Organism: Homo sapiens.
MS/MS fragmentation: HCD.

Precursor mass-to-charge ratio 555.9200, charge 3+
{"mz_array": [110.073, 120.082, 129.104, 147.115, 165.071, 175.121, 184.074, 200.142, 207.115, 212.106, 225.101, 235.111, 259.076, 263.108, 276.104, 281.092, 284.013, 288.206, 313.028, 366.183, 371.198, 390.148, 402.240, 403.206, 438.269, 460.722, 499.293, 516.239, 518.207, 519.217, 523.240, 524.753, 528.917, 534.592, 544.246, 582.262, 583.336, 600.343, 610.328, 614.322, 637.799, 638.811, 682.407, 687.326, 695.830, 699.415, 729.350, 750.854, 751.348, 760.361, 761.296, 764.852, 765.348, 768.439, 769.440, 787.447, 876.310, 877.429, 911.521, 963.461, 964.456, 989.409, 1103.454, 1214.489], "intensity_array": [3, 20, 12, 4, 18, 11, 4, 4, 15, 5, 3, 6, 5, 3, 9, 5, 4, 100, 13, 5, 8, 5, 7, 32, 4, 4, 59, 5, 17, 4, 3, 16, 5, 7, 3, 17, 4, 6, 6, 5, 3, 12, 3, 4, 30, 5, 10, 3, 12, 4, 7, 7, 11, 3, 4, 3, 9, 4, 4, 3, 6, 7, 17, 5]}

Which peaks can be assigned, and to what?
y1 +R 175.12; y2 +I 288.21; y6 2+ 403.21; y7 2+ +D 460.72; y8 2+ +Q 524.75; y9 2+ +D 582.26; y10 2+ +I 638.81; y11 2+ +N 695.83; b2 +M[+15.9949]Q 276.10; b3 +N 390.15; y8-NH3 2+ 516.24; y11-NH3 2+ 687.33; y12-H2O 2+ 750.85; y12-NH3 2+ 751.35; b2-CH4SO 212.11; b2-NH3 259.08; prec-CH4SO 3+ 534.59; int DMRD 518.21

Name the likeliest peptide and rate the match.
M[+15.9949]QNIDQDMRDDIR (99%)

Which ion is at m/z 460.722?
That's y7 2+ at m/z 460.722, in other words the last 7 residues (DMRDDIR), charge 2+.

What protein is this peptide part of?
Coiled-coil domain-containing protein 40 (CCDC40, Q4G0X9), residues 404 to 416.

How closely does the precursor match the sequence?
Error +8.1 ppm vs. calculated m/z 555.9155.

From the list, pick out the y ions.
y1, y2, y6, y7, y8, y9, y10 and y11.